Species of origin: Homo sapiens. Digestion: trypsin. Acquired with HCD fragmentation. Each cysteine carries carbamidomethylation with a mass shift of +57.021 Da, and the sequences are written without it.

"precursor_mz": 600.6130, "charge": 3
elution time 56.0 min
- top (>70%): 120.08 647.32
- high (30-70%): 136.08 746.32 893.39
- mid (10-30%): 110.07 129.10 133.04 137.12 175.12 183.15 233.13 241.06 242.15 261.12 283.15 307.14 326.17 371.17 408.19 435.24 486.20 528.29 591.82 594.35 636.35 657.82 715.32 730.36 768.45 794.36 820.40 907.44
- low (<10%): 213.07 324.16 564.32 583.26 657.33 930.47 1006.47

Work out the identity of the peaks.
120.08 [F immonium]; 647.32 [y5]; 136.08 [Y immonium]; 893.39 [b7]; 746.32 [b6]; 486.20 [b4]; 657.82 [y10++]; 129.10 [y1-H2O]; 133.04 [a1]; 794.36 [y6]; 730.36 [y6-CH4SO]; 820.40 [y13++]; 307.14 [y2]; 371.17 [b3]; 233.13 [internal PY-CO]; 435.24 [y3]; 715.32 [y11++]; 261.12 [internal PY]; 408.19 [internal PYF]; 326.17 [internal PLD]; 907.44 [y7]; 583.26 [b5]; 324.16 [y5++]; 1006.47 [b8]

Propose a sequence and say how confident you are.
CPLDPYFIM(+15.99)PDKCK, 99%

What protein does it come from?
DNA replication licensing factor MCM5 (MCM5, P33992), residues 207 to 220.

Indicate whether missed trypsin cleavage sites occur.
It contains 1, located after K12.

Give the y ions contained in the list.
y2, y3, y5, y6, y7, y10, y11 and y13.

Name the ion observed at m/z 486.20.
m/z 486.20, ion b4, the first 4 residues (CPLD), charge 1+.